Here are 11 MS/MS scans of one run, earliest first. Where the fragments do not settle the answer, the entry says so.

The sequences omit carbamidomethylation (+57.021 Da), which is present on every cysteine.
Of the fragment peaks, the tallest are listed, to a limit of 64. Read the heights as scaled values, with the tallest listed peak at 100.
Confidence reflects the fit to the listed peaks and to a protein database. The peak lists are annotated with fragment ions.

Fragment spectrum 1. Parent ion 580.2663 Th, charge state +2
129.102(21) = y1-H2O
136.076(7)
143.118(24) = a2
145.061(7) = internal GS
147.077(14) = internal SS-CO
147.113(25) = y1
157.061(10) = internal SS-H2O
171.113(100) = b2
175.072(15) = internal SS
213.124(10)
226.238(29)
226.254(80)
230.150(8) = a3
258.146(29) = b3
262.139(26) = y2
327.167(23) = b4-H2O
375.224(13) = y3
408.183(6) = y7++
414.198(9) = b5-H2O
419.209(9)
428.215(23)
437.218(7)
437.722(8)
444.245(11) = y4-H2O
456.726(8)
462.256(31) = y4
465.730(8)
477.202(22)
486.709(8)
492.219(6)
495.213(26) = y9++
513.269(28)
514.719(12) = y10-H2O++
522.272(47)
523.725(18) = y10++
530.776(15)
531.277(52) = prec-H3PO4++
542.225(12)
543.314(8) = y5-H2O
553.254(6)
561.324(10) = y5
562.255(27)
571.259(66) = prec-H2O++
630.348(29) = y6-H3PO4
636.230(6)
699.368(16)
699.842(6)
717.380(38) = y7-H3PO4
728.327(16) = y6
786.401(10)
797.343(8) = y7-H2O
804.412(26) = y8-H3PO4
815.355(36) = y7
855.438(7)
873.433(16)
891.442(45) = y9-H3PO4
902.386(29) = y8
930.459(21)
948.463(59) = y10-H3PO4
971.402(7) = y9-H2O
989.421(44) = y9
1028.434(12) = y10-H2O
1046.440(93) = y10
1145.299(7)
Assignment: LGSSSS[Phospho]VSLDK - low, 55%; or LGSSSSVS[Phospho]LDK - low, 45%
Localization is not certain.
Neutral mass: 1158.518 Da

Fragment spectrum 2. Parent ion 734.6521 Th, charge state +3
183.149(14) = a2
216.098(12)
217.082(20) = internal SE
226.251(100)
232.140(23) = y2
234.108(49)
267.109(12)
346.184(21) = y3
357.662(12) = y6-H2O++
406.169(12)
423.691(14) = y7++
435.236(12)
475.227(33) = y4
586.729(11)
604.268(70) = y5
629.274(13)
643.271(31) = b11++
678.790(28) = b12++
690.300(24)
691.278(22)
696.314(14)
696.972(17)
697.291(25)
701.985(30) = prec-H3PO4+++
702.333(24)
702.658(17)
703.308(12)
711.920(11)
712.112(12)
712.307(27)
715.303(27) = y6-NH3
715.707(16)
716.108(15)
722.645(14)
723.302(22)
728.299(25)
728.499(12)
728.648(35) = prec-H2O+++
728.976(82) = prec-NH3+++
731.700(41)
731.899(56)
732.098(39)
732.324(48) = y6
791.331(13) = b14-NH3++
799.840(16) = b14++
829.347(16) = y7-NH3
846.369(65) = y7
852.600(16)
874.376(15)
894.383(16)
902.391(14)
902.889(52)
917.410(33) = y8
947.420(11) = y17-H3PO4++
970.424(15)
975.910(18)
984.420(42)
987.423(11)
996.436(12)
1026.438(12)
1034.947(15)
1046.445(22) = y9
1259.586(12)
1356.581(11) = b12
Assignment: LPGS[Phospho]FKETSEEANQEENGR - low, 45%; or LPGSFKETS[Phospho]EEANQEENGR - very low, 30%; or LPGSFKET[Phospho]SEEANQEENGR - very low, 20%
Localization is not certain.
Neutral mass: 2200.934 Da

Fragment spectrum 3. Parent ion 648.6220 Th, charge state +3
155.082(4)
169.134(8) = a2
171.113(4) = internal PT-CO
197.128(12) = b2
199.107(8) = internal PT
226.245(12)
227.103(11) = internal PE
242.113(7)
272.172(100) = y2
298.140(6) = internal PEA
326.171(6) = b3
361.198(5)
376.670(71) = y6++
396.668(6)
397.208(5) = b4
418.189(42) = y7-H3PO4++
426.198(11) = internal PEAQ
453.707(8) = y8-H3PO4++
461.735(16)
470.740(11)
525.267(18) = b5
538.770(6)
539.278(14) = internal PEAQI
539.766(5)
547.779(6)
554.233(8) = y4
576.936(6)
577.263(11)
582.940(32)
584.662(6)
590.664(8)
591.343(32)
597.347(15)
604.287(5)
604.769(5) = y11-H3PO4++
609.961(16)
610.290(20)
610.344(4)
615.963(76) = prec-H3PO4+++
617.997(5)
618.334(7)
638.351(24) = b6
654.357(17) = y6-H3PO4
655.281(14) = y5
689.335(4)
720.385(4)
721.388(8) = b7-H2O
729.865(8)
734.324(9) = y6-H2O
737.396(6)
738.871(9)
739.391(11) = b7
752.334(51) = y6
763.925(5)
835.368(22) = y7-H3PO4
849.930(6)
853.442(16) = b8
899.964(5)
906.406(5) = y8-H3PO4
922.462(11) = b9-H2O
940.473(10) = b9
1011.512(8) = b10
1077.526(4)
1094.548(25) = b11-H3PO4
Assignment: VPEAQITNSAT[Phospho]PTTT[Phospho]PR - high, 85%; or VPEAQITNSAT[Phospho]PTT[Phospho]TPR - very low, 10%
Localization is not certain.
Mods: phosphorylation on T11 and phosphorylation on T15
Precursor mass error: +0.2 ppm
Explained intensity: 68%
Bond coverage: 13 of 16
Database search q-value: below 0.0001
Neutral mass: 1942.844 Da
Order not fixed by the main ion series: V1-P2, T14-T15, P16-R17

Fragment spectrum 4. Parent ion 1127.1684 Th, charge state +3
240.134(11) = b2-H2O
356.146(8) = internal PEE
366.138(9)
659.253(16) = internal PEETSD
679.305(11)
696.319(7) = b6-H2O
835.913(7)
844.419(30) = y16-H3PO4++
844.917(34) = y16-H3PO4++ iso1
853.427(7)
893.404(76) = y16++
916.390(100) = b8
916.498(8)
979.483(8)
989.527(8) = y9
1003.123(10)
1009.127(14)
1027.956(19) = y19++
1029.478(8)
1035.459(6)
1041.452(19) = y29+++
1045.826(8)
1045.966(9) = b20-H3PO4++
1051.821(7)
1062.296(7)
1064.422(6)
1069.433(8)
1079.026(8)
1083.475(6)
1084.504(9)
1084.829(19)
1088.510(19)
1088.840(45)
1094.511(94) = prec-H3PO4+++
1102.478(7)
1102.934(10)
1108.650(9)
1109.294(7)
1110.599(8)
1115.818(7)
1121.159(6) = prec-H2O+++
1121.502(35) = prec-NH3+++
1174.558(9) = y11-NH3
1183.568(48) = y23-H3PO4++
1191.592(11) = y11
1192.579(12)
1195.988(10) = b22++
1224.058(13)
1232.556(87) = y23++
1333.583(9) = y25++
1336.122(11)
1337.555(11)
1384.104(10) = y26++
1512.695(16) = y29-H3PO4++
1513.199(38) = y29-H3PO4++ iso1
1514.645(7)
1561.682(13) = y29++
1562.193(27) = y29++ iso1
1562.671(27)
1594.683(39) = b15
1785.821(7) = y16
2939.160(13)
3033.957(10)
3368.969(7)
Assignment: [Acetyl]-SKPEETSDPNPTGPDPS[Phospho]RSSSDEVTVTVADR - low, 45%; or [Acetyl]-SKPEETSDPNPTGPDPSRSS[Phospho]SDEVTVTVADR - very low, 25%; or [Acetyl]-SKPEETSDPNPTGPDPSRS[Phospho]SSDEVTVTVADR - very low, 20%
Localization is not certain.
Neutral mass: 3378.483 Da

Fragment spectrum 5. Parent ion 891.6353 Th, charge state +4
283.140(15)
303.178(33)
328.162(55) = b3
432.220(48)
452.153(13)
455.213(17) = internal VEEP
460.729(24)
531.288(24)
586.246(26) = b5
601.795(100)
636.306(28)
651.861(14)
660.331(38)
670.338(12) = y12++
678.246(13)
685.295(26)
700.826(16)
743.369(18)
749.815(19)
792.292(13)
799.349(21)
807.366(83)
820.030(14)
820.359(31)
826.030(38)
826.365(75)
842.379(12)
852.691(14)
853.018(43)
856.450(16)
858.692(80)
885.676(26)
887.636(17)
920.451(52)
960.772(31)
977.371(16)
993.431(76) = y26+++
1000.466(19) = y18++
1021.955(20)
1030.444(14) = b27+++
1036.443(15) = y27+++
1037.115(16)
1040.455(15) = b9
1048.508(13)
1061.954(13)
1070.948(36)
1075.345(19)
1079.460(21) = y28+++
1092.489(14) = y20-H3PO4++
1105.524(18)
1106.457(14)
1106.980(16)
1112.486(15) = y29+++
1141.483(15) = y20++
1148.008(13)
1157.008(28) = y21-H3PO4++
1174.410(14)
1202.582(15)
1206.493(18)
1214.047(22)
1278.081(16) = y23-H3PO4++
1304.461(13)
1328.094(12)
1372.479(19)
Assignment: NNVEEPEVEIES[Phospho]DSETDVEGHQGDKIEAQEK - low, 55%; or NNVEEPEVEIESDS[Phospho]ETDVEGHQGDKIEAQEK - very low, 25%; or NNVEEPEVEIESDSET[Phospho]DVEGHQGDKIEAQEK - very low, 10%
Localization is not certain.
Neutral mass: 3562.512 Da

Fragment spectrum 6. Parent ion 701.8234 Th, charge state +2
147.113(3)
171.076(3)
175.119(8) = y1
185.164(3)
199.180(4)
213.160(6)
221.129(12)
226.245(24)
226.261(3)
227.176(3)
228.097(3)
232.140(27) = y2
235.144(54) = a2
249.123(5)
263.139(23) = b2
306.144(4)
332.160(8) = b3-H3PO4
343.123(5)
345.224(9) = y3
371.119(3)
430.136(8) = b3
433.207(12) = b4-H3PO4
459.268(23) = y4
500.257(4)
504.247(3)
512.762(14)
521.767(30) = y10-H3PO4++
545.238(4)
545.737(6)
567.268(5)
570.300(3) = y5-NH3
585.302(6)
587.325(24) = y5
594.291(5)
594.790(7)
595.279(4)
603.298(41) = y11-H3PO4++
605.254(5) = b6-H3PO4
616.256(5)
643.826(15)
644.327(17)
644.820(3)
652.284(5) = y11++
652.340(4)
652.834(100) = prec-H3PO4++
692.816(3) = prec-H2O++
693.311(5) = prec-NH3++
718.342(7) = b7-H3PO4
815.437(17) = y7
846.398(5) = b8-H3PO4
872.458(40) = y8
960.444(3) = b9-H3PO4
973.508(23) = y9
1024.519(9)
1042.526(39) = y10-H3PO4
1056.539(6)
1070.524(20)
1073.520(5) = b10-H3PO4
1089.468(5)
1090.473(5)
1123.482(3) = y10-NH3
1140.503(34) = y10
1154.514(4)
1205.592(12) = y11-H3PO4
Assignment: VYS[Phospho]TGDLQNLGR - very high, 99%
Mods: phosphorylation on S3
Precursor mass error: +2.3 ppm
Explained intensity: 71%
Bond coverage: 10 of 11
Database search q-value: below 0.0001
Neutral mass: 1401.632 Da
Order not fixed by the main ion series: D6-L7

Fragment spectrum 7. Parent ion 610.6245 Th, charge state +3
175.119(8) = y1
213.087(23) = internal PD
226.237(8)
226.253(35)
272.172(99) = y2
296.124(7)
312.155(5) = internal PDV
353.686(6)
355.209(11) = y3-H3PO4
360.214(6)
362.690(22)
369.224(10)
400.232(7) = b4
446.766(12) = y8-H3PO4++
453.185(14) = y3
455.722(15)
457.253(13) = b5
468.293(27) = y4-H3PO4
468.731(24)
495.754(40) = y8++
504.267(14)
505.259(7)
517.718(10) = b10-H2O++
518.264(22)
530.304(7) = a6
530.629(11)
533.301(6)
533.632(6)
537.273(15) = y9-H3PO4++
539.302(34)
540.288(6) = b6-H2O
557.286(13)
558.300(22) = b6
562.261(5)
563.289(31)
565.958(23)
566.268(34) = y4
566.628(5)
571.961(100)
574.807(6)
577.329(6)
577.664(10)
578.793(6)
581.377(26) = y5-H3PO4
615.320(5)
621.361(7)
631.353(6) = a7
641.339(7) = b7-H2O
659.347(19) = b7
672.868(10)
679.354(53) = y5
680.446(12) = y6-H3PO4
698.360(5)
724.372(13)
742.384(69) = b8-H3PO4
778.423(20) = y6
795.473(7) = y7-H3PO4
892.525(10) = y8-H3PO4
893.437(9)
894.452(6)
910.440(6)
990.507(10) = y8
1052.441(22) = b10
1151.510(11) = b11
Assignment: RGSVGTTT[Phospho]PDVLLT[Phospho]PR - very high, 99%
Mods: phosphorylation on T8 and phosphorylation on T14
Precursor mass error: +1.7 ppm
Explained intensity: 56%
Bond coverage: 11 of 15
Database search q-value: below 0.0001
Neutral mass: 1828.852 Da
Order not fixed by the main ion series: R1-V4, P9-D10

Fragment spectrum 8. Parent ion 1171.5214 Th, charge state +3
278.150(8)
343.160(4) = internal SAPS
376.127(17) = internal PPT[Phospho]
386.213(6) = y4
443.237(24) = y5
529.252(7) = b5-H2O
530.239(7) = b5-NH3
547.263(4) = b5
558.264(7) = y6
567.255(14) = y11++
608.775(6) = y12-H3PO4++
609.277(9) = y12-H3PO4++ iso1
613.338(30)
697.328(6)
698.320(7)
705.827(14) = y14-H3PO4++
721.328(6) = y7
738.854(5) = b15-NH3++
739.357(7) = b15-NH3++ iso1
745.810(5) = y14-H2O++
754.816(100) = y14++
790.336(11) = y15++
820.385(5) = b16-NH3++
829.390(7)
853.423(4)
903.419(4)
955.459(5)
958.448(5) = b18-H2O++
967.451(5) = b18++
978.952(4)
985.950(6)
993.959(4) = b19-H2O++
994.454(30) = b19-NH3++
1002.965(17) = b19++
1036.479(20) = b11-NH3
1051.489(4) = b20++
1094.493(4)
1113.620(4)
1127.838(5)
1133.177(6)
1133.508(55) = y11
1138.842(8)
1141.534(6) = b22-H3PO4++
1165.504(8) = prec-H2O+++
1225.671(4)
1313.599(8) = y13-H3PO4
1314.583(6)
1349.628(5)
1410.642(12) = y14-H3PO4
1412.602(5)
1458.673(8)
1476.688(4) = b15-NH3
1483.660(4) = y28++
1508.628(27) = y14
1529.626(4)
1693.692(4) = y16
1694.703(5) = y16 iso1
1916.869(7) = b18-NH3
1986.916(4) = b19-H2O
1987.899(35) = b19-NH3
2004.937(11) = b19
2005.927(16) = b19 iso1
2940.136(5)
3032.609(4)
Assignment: QPPSHPPPGSAPSQQYYNAPPT[Phospho]PPSMYDGPGGR - high, 90%
Mods: phosphorylation on T22
Precursor mass error: +3.7 ppm
Explained intensity: 79%
Bond coverage: 10 of 32
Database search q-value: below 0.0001
Neutral mass: 3511.542 Da
Order not fixed by the main ion series: Q1-H5, P6-Y17, P21-T22, P23-M26, P30-R33

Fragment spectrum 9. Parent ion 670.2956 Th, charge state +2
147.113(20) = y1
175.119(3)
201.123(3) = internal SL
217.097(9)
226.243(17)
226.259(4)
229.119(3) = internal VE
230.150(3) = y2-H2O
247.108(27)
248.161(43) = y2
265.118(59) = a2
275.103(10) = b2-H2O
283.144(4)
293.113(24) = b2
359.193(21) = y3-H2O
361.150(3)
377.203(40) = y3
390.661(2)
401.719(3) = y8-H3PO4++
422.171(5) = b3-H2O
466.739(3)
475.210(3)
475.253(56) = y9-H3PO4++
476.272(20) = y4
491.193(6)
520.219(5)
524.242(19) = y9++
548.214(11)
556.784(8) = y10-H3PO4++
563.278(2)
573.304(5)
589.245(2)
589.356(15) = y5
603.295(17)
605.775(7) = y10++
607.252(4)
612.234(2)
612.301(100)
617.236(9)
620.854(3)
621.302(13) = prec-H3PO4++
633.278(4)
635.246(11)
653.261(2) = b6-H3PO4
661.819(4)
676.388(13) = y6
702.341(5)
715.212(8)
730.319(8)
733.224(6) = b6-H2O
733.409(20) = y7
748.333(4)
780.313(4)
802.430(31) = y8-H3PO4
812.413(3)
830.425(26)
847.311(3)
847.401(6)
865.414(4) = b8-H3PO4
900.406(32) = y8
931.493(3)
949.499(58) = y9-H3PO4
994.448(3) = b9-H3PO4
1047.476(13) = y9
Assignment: EYFS[Phospho]GSLVETK - very high, 99%
Mods: phosphorylation on S4
Precursor mass error: +1.6 ppm
Explained intensity: 63%
Bond coverage: 10 of 10
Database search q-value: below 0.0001
Neutral mass: 1338.577 Da
Order not fixed by the main ion series: none

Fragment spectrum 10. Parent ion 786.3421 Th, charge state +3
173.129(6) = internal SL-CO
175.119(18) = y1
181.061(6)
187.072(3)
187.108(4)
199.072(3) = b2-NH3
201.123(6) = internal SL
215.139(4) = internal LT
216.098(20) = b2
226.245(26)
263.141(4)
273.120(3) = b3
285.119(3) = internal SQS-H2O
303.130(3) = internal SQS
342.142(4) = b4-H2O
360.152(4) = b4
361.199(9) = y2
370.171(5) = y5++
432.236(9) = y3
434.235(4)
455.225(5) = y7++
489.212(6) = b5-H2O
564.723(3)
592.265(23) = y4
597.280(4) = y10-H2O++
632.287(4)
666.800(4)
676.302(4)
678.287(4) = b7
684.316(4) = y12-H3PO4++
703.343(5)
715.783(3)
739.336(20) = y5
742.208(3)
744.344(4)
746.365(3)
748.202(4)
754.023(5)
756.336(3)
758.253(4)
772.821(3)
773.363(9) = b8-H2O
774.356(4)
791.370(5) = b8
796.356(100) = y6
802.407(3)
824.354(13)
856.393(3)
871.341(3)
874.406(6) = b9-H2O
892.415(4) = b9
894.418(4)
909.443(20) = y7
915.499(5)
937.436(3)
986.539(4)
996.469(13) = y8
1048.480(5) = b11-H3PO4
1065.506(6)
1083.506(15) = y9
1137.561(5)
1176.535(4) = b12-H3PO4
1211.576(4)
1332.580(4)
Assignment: SQGSFGNLTS[Phospho]SQSSLGFCAWR - low, 50%; or SQGSFGNLTSS[Phospho]QSSLGFCAWR - low, 45%
Localization is not certain.
Neutral mass: 2356.004 Da

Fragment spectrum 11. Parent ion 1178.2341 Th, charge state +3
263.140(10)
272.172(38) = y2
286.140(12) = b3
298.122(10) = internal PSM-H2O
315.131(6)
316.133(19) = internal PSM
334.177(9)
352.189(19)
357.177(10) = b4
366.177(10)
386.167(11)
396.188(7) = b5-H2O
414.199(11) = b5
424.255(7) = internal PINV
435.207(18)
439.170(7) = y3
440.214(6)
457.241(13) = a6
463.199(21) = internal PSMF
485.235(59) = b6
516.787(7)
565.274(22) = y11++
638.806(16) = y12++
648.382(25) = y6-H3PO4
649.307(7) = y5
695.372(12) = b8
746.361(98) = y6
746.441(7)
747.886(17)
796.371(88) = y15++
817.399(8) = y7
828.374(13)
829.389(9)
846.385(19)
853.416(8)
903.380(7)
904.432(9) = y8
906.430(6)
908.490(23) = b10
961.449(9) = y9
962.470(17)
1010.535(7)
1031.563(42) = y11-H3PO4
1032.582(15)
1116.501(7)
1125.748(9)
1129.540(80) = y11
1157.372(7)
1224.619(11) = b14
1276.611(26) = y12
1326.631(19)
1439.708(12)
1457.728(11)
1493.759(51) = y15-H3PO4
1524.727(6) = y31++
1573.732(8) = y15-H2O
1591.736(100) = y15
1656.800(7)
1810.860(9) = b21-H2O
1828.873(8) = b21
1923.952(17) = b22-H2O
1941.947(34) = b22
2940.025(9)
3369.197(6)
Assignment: DAVAGAPINVTGSASGSNSATIPSMFPAGSAPPLS[Phospho]PR - very high, 99%
Mods: phosphorylation on S35
Precursor mass error: +2.8 ppm
Explained intensity: 75%
Bond coverage: 18 of 36
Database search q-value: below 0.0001
Neutral mass: 3531.680 Da
Order not fixed by the main ion series: D1-V3, P7-I8, N9-V10, T11-A14, S15-T21, P23-M25, P27-A28, P33-L34, P36-R37

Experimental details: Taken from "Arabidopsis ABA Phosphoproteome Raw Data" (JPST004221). Material from Arabidopsis thaliana was analysed. The sample: strain: Col-0; genotype: wild type; material: root; treatment: abscisic acid (ABA); dose: 50 µM; time: 0 min; extract: phosphopeptide enrichment (HAMMOC). The digest was prepared with trypsin. The mass spectrometer used was Q Exactive, with HCD as the fragmentation method.